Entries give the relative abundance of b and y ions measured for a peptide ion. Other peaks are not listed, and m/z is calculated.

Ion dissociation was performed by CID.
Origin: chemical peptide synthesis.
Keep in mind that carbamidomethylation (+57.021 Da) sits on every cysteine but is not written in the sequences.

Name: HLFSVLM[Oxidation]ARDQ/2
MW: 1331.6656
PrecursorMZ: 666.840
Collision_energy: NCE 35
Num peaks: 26
251.15 59 b2
262.10 3 y2
398.22 15 b3
418.20 10 y3
422.72 3 b7 2+
424.72 2 y7 2+
458.24 7 b8 2+
468.23 4 y8 2+
485.25 16 b4
489.24 17 y4
536.29 13 b9 2+
541.77 3 y9 2+
584.32 21 b5
593.81 80 b10 2+
598.31 3 y10 2+
636.28 32 y5
697.40 13 b6
749.36 32 y6
844.44 13 b7
848.43 10 y7
915.48 10 b8
935.46 36 y8
1071.58 2 b9
1082.53 100 y9
1186.60 9 b10
1195.61 9 y10

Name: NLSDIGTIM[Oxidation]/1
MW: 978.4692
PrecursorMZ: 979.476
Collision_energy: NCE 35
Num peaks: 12
279.14 1 y2
380.18 2 y3
430.19 6 b4
437.21 15 y4
543.28 10 b5
550.29 18 y5
600.30 6 b6
665.32 16 y6
701.35 36 b7
752.35 18 y7
814.43 100 b8
865.43 2 y8

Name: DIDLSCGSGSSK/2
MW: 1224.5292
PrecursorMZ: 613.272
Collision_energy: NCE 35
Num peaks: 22
229.12 15 b2
234.14 6 y2
321.18 6 y3
341.64 2 y7 2+
344.15 46 b3
378.20 14 y4
457.23 33 b4
465.23 6 y5
499.22 22 y10 2+
522.25 20 y6
544.26 21 b5
555.76 2 y11 2+
682.28 40 y7
704.29 7 b6
761.31 3 b7
769.31 100 y8
848.35 9 b8
882.40 28 y9
905.37 5 b9
992.40 8 b10
997.43 88 y10
1079.43 4 b11

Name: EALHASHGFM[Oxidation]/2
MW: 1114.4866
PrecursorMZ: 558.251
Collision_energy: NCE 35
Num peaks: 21
166.05 33 y1
201.09 7 b2
297.62 13 y5 2+
313.12 20 y2
314.17 7 b3
370.14 40 y3
402.19 100 b8 2+
451.23 40 b4
458.21 93 y8 2+
475.73 73 b9 2+
493.73 33 y9 2+
507.20 27 y4
522.27 47 b5
594.23 47 y5
609.30 13 b6
665.27 100 y6
746.36 47 b7
802.33 60 y7
803.38 47 b8
915.41 13 y8
950.45 80 b9

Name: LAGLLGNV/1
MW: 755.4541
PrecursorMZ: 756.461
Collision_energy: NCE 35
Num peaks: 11
232.13 4 y2
242.15 13 b3
289.15 4 y3
355.23 51 b4
402.23 64 y4
468.32 100 b5
515.32 11 y5
525.34 53 b6
572.34 60 y6
639.38 51 b7
643.38 9 y7

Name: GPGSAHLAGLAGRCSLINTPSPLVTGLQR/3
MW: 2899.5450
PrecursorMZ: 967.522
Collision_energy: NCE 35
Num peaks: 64
370.17 3 b5
374.69 3 b9 2+
393.75 1 y7 2+
442.27 5 y8 2+
466.75 2 b11 2+
473.28 6 y4
485.79 2 y9 2+
507.23 6 b6
534.31 4 y10 2+
573.31 3 b13 2+
574.33 12 y5
584.84 6 y11 2+
620.32 20 b7
641.86 4 y12 2+
653.33 4 b14 2+
673.40 10 y6
691.35 12 b8
696.84 6 b15 2+
698.40 5 y13 2+
748.37 9 b9
753.39 25 b16 2+
754.94 7 y14 2+
786.48 5 y7
798.46 4 y15 2+
809.93 34 b17 2+
861.46 11 b10
866.95 37 b18 2+
878.47 8 y16 2+
883.54 19 y8
917.47 76 b19 2+
932.49 20 b11
956.53 34 y17 2+
970.57 2 y9
985.04 15 y18 2+
989.52 9 b12
1009.52 6 b21 2+
1020.55 36 y19 2+
1058.04 5 b22 2+
1067.62 89 y10
1077.10 11 y20 2+
1105.61 57 y21 2+
1114.58 13 b23 2+
1141.13 100 y22 2+
1145.62 10 b13
1164.12 6 b24 2+
1168.67 22 y11
1197.67 64 y23 2+
1214.64 5 b25 2+
1243.15 5 b26 2+
1266.20 21 y24 2+
1282.71 28 y12
1299.69 10 b27 2+
1301.72 5 y25 2+
1305.65 10 b14
1363.72 3 b28 2+
1373.74 7 y27 2+
1392.68 2 b15
1395.80 12 y13
1505.76 2 b16
1508.88 1 y14
1595.91 2 y15
1618.85 3 b17
1755.94 1 y16
1833.94 1 b19

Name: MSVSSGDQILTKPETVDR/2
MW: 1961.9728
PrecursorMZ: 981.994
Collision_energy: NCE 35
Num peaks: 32
405.18 2 b4
490.26 11 y4
586.34 1 y10 2+
619.30 2 y5
650.37 6 y11 2+
664.26 7 b7
672.85 1 b13 2+
707.88 3 y12 2+
716.36 100 y6
736.39 6 y13 2+
737.37 4 b14 2+
779.91 8 y14 2+
792.32 4 b8
823.42 17 y15 2+
844.45 30 y7
872.96 9 y16 2+
905.40 8 b9
916.47 5 y17 2+
945.50 31 y8
1018.49 4 b10
1058.58 37 y9
1119.54 5 b11
1171.67 13 y10
1247.63 9 b12
1299.73 17 y11
1414.75 1 y12
1471.78 6 y13
1473.73 5 b14
1558.81 3 y14
1574.77 1 b15
1645.84 2 y15
1788.87 10 b17

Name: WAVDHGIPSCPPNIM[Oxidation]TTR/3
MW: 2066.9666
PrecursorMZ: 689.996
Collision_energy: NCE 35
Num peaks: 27
377.21 1 y3
424.72 3 y7 2+
438.72 1 b8 2+
473.24 100 y8 2+
482.24 1 b9 2+
524.25 4 y4
553.26 17 y9 2+
562.25 10 b10 2+
596.78 1 y10 2+
610.78 5 b11 2+
637.33 4 y5
645.30 93 y11 2+
716.33 1 b13 2+
730.36 1 y13 2+
751.38 3 y6
772.87 3 b14 2+
779.38 52 b7
846.39 1 b15 2+
848.43 13 y7
856.40 2 y15 2+
905.93 5 y16 2+
941.45 1 y17 2+
945.48 38 y8
947.43 7 b17 2+
963.47 3 b9
1105.51 4 y9
1123.50 27 b10

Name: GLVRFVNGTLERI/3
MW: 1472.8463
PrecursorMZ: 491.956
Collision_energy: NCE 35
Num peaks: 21
171.11 9 b2
265.67 18 y4 2+
316.19 18 y5 2+
336.71 55 b6 2+
344.70 27 y6 2+
393.73 18 b7 2+
401.72 9 y7 2+
417.25 82 y3
426.28 27 b4
472.77 18 b9 2+
529.31 27 b10 2+
530.33 91 y4
593.83 27 b11 2+
602.84 18 y10 2+
631.38 18 y5
652.38 100 y11 2+
671.88 18 b12 2+
672.42 64 b6
688.40 18 y6
786.46 18 b7
802.44 9 y7

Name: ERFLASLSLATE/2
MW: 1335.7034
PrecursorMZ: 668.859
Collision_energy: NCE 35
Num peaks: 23
249.11 36 y2
286.15 6 b2
320.15 15 y3
409.23 1 b7 2+
433.23 10 y4
452.75 4 b8 2+
509.29 13 b9 2+
520.26 33 y5
544.81 42 b10 2+
546.30 22 b4
595.33 62 b11 2+
604.34 5 y11 2+
617.34 35 b5
633.35 20 y6
704.37 16 b6
720.38 17 y7
791.41 12 y8
817.46 56 b7
904.50 28 y9
1017.57 65 b9
1051.57 5 y10
1088.61 100 b10
1189.66 12 b11

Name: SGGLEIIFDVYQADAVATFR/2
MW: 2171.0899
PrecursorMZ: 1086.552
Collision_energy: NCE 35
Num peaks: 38
322.19 6 y2
423.24 22 y3
444.21 10 b5
494.27 79 y4
557.29 28 b6
593.34 25 y5
664.38 29 y6
670.38 25 b7
678.33 2 y12 2+
751.87 5 y13 2+
779.40 46 y7
808.41 5 y14 2+
817.45 33 b8
850.44 65 y8
864.95 3 y15 2+
929.47 4 y16 2+
932.47 23 b9
978.50 69 y9
986.01 12 y17 2+
1014.53 12 y18 2+
1031.54 64 b10
1043.04 27 y19 2+
1141.56 100 y10
1194.60 26 b11
1240.63 26 y11
1322.66 25 b12
1355.66 49 y12
1393.70 22 b13
1502.73 75 y13
1508.73 12 b14
1579.76 12 b15
1615.81 36 y14
1678.83 36 b16
1728.90 7 y15
1749.87 13 b17
1850.92 2 b18
1857.94 2 y16
1997.99 3 b19